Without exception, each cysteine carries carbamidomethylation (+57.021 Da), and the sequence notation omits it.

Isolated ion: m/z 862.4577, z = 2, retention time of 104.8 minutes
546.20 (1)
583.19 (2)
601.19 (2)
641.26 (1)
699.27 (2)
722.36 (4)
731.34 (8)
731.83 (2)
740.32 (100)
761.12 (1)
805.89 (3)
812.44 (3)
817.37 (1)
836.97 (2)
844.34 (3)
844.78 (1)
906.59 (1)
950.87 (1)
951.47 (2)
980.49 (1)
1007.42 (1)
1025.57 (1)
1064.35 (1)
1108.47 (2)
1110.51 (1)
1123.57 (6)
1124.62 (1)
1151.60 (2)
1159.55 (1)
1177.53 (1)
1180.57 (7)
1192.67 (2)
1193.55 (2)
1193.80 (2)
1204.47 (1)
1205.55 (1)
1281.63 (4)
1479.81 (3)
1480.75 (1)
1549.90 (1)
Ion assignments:
mz,ion
740.32,y13++
731.34,y13-H2O++
1180.57,y10
1123.57,y9
1281.63,y11
812.44,y6
1479.81,y13
805.89,y14++
699.27,y5
1480.75,y13 isotope
1124.62,y9 isotope
1025.57,b10
Shortlist:
1) LMPTTGPTLLYDVFR (very strong)
Modifications: none
Elemental formula: C80H126N18O22S
Precursor error: -0.4 ppm
Matched intensity: 75%
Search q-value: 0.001
Measured neutral mass: 1722.901 Da
Stretches of unproven order: P3-T4, P7-L9, Y11-R15

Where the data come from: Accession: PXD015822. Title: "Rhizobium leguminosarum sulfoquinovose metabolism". Species of origin: Rhizobium cf. leguminosarum. The study examines how Rhizobium leguminosarum metabolises sulfoquinovose by comparing whole-cell proteomes of cultures grown with and without sulfoquinovose. Five biological replicates per growth condition were analysed by label-free quantification. Conditions of this sample: material: whole cell lysate; treatment: sulfoquinovose. The sample was digested using trypsin. Instrument and fragmentation method: LTQ Orbitrap Elite, CID. MS2 resolution: low (0.5 m/z tolerance).